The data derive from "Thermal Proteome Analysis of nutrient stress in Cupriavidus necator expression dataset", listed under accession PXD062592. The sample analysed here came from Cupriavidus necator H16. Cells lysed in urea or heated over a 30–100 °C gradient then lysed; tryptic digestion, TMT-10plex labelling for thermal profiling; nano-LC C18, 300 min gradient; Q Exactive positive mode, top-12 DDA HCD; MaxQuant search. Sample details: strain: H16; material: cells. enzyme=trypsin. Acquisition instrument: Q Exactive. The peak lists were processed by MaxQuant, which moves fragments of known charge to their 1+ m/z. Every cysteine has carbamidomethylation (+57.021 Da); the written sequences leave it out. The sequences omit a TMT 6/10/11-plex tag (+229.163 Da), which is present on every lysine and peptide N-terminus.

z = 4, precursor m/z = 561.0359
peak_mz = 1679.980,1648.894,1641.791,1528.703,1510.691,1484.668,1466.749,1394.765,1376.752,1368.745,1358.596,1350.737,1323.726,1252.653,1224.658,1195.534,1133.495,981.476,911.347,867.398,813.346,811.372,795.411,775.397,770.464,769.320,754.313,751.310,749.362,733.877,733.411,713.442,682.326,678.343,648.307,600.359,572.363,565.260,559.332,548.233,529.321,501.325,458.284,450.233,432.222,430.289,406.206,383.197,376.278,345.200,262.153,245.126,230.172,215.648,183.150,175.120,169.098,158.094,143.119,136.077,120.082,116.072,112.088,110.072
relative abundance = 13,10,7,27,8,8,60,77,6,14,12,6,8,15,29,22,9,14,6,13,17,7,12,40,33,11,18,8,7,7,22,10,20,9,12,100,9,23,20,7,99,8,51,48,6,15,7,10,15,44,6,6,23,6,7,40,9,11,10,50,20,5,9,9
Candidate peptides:
1. DIAALGIYPAVDPLDSTSR with a calcium ion in place of two protons (+37.947 Da) (unlocalised) [0.90]
Source protein: ATP synthase subunit beta (atpD, Q0K5M7); Position in protein: 331-349; Protein's organism: Cupriavidus necator; Precursor neutral mass: 2240.114 Da
Peak annotations:
m/z 112.088: immonium R-NH3
m/z 136.077: immonium Y
m/z 158.094: y1-NH3
m/z 169.098: internal PA
m/z 175.120: y1
m/z 230.172: intact tag
m/z 245.126: y2-NH3
m/z 262.153: y2
m/z 345.200: b1
m/z 430.289: a2
m/z 432.222: y4-H2O
m/z 450.233: y4
m/z 458.284: b2
m/z 501.325: a3
m/z 529.321: b3
m/z 548.233: y5-NH3
m/z 565.260: y5
m/z 572.363: a4
m/z 600.359: b4
m/z 678.343: y6
m/z 713.442: b5
m/z 770.464: b6
m/z 775.397: y7
m/z 911.347: y8-NH3
m/z 1195.534: y11
m/z 1358.596: y12
m/z 1466.749: b12
m/z 1510.691: y14-H2O
m/z 1528.703: y14
m/z 1641.791: y15